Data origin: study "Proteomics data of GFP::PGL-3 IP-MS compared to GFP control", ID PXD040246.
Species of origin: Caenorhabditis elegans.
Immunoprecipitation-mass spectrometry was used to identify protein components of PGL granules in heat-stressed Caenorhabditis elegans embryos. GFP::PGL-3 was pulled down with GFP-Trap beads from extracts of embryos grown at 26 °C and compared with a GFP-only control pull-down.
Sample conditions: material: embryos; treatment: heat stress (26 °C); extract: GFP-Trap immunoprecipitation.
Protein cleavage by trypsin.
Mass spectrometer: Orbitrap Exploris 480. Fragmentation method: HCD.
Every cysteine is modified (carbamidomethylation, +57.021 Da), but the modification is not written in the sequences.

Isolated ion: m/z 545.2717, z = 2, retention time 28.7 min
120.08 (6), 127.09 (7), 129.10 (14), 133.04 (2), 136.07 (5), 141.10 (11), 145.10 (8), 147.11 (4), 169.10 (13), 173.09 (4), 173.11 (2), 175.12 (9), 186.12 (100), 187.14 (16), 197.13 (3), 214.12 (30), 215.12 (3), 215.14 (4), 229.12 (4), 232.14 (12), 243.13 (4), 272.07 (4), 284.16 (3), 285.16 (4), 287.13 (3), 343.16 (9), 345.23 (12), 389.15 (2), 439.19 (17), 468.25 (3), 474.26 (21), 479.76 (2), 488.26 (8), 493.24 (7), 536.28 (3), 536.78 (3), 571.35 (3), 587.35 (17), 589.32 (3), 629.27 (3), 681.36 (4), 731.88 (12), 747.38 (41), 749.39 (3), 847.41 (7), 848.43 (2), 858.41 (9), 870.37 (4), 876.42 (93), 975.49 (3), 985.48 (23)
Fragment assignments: 186.12 a2; 876.42 y7; 747.38 y6; 214.12 b2; 474.26 y4; 587.35 y5; 345.23 y3; 232.14 y2; 858.41 b7; 343.16 b3; 175.12 y1; 488.26 y8++; 229.12 VE internal; 243.13 IE internal; 215.14 IE-CO internal; 215.12 y2-NH3; 975.49 y8; 133.04 imm C(cam)
Proposed sequence: NVECIELGR
Confidence: confident
Chemical formula: C44H76N14O16S | Precursor error: +0.4 ppm | Backbone bonds with an ion: 8 of 8 | Protein match: Histone acetyltransferase Tip60 homolog (mys-1, Q9TYU5) | Precursor neutral mass: 1088.529 Da